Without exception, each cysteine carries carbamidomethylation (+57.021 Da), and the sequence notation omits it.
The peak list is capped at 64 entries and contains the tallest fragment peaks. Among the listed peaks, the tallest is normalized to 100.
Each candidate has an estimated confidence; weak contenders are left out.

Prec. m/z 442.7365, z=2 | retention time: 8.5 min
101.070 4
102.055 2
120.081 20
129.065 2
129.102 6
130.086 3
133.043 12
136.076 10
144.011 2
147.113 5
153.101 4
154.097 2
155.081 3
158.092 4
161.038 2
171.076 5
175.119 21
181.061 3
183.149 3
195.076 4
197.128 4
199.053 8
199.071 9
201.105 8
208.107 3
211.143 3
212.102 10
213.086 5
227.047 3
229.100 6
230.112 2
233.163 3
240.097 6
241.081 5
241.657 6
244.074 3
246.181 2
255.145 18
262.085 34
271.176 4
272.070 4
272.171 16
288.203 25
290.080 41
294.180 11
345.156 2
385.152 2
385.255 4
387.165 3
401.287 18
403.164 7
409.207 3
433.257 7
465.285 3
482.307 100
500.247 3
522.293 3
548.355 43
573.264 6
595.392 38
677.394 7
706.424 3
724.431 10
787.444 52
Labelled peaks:
mz,ion
175.12,y1+
272.17,y2+
385.26,y3+
482.31,y4+
241.66,y4++
595.39,y5+
724.43,y6+
290.08,b2+
403.16,b3+
158.09,y1-NH3+
255.15,y2-NH3+
465.29,y4-NH3+
706.42,y6-H2O+
272.07,b2-H2O+
385.15,b3-H2O+
133.04,a1+
262.09,a2+
183.15,int LP-CO
211.14,int LP
102.06,immonium E
Hits: {"CELPLPR": "99%"}
Modified residues: only the fixed ones
Mass error: -0.1 ppm
Matched intensity: 49%
Measured neutral mass: 883.458 Da
Residues the ladder does not order: none

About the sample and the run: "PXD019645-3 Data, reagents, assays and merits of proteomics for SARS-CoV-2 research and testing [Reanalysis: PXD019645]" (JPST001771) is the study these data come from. Conditions of this sample: material: cells. Enzyme: trypsin. Which instrument? Orbitrap Fusion Lumos.